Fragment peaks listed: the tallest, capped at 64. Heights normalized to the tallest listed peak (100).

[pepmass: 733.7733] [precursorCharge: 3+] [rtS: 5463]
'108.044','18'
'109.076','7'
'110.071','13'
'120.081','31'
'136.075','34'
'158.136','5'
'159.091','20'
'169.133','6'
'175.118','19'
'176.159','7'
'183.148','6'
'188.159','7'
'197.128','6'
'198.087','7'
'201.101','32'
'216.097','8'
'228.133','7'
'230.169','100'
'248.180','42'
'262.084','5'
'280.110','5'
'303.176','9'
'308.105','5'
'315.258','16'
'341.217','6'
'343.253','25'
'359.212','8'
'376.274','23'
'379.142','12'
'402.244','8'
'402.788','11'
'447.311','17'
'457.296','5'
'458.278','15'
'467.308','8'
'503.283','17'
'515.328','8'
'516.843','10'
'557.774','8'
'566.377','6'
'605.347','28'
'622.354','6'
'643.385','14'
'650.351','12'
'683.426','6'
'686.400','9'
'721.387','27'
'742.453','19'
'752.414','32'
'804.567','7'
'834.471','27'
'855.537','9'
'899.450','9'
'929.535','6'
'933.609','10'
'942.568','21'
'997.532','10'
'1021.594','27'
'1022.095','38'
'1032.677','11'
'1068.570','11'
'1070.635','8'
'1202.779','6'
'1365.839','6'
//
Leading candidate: (+229.16)-LC(+57.02)FALYAVVEK(+229.16)AK(+229.16) - 99%
Mods: a TMT 6/10/11-plex tag on the N-terminus, carbamidomethylation on C2, a TMT 6/10/11-plex tag on K11 and a TMT 6/10/11-plex tag on K13; Molecular formula: C95[13C]12H174N19[15N]3O24S; Precursor error: -5.7 ppm; Share of listed intensity explained: 47%; Cleavages seen: 12 of 12; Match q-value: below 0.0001; Precursor neutral mass: 2198.298 Da
Ions assigned:
immonium F: 120.081
immonium Y: 136.075
whole tag: 230.169
a1: 315.258
b1: 343.253
y1: 376.274
internal C(+57.02)FA: 379.142
y3++: 402.788
y2: 447.311
y4++: 467.308
b2: 503.283
y5++: 516.843
y6++: 566.377
a3: 622.354
b3: 650.351
y8++: 683.426
b4: 721.387
y3: 804.567
b5: 834.471
y4: 933.609
b6: 997.532
y5: 1032.677
b7: 1068.570
y7: 1202.779
y8: 1365.839

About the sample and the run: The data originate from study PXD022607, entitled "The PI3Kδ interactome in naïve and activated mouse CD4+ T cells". Species of origin: Mus musculus. Conditions of this sample: material: CD4+ T cell blasts; extract: streptavidin affinity purification; mixed: p110δ-AviTag vs control pull-down, unstimulated vs TCR-stimulated. Digestion enzyme: trypsin. Fragment spectra were generated by HCD and measured on Q Exactive Plus.